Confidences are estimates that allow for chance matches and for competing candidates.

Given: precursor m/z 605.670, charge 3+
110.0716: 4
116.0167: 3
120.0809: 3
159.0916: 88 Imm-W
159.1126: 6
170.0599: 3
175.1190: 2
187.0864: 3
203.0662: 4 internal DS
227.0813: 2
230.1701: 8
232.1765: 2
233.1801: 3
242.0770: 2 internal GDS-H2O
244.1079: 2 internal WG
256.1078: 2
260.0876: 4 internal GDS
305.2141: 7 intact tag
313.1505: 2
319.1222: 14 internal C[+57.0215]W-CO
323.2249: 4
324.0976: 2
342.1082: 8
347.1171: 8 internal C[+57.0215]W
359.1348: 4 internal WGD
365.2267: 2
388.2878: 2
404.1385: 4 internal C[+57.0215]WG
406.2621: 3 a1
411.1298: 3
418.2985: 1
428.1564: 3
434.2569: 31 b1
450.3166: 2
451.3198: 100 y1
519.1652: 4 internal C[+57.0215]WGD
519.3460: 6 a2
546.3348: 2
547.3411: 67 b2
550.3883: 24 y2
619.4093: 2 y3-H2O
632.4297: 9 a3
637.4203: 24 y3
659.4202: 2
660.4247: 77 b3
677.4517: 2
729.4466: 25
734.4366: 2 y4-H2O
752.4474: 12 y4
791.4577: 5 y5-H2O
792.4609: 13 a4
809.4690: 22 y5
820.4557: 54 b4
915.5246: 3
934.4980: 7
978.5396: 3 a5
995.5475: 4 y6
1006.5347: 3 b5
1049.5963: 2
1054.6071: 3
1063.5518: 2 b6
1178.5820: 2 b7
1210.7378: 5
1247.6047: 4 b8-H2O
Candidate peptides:
  [+304.2071]-ELIC[+57.0215]WGDSVK[+304.2071]	0.99
Modified residues: a TMTpro tag on the N-terminus, carbamidomethylation on C4 and a TMTpro tag on K10
Bond coverage: 9 of 9
Protein match: Glycogen debranching enzyme (AGL, A0A9F2NVA4)
Species: Python bivittatus
Precursor neutral mass: 1813.988 Da
Order not shown by the fragments: none

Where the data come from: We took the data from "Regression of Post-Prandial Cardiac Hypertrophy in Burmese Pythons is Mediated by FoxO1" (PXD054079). Taxonomy: Python bivittatus. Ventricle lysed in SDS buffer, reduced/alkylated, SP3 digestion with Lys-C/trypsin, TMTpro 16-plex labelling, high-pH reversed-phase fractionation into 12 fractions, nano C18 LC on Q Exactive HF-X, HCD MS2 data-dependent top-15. The sample: material: heart ventricle tissue; mixed: pooled feeding timepoints (TMT multiplex). Digestion of the proteins employed trypsin. MS/MS acquired on Q Exactive HF-X. Note that fragments of known charge are reported as if singly charged.